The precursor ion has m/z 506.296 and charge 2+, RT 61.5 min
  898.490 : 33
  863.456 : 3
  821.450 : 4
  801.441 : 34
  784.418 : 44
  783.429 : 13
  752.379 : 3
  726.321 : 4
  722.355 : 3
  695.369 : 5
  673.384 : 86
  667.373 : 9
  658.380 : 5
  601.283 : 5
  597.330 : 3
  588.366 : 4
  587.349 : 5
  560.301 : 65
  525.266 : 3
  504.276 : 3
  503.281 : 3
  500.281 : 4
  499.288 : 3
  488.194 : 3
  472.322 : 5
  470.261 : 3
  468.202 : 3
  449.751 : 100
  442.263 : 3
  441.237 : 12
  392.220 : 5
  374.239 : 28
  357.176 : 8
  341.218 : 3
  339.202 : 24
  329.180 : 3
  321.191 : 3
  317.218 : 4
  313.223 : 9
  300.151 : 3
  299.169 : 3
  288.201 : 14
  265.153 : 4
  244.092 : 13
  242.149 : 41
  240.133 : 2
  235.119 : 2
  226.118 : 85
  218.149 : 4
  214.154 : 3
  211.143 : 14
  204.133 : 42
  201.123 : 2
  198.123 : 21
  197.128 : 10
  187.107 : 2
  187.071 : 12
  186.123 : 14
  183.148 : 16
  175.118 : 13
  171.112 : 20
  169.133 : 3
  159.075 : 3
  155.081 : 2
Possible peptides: {"IPQLGEGLGK": 0.35, "LPQLGEGLGK": 0.30, "LPQLGEGIGK": 0.30}
The I/L forms fit the peaks equally well.
Annotated peaks under the best match: y(2) +GK = 204.133, y(3) +L = 317.218, y(4) +G = 374.239, y(5) +E = 503.281, y(6) +G = 560.301, y(7) +L = 673.384, y(8) +Q = 801.441, y(9) +P = 898.490, y(9)++ = 449.751, b(2) +IP = 211.143, b(3) +Q = 339.202, b(7) = 695.369, y(2)-H2O = 186.123, y(2)-NH3 = 187.107, y(8)-H2O = 783.429, y(8)-NH3 = 784.418, y(8)-H2O++ = 392.220, y(9)-NH3++ = 441.237, b(3)-H2O = 321.191, a(2) = 183.148, a(7) = 667.373, int GE-CO = 159.075, int LG = 171.112, int GE = 187.071, int PQ-CO = 198.123, int QL-CO = 214.154, int PQ = 226.118, int QL = 242.149, int GEG = 244.092, int QLG = 299.169, int LGEG = 357.176, int PQLGE = 525.266

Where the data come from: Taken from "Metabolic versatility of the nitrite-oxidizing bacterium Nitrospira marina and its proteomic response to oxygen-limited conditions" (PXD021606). The sample originates from Nitrospira marina Nb-295. The sample: strain: Nb-295; material: cells. The proteins were cleaved with trypsin. The experiment used Q Exactive as its mass spectrometer.